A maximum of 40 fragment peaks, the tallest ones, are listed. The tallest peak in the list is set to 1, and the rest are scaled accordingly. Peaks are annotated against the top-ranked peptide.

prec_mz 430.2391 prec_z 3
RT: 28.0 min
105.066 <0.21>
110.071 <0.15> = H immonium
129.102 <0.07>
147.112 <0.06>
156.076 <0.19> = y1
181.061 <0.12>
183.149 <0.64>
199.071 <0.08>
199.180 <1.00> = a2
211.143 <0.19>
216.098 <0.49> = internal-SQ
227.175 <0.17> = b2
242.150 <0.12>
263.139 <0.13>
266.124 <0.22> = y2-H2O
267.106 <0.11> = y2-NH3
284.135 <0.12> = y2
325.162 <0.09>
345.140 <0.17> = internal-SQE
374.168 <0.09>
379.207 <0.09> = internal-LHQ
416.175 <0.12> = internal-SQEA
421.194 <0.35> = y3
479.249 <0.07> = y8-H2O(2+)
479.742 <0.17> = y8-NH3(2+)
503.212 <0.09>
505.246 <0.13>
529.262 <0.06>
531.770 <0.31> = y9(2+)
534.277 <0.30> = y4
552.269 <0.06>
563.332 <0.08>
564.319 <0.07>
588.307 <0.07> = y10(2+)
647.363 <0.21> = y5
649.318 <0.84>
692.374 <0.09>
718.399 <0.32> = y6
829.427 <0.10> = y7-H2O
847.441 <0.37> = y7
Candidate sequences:
1) LISQEALLHQH: high
Calculated mass: 1287.6935 Da | Precursor mass error: +1.5 ppm | Intensity explained: 61% | Measured neutral mass: 1287.695 Da | Specificity: one end was not made by the enzyme

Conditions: Recorded for this sample: run type: standard; material: synthetic tryptic peptide pool. Peptides were fragmented with HCD and the spectra were recorded on Orbitrap Fusion ETD. No biological sample was used; the peptides were synthesised.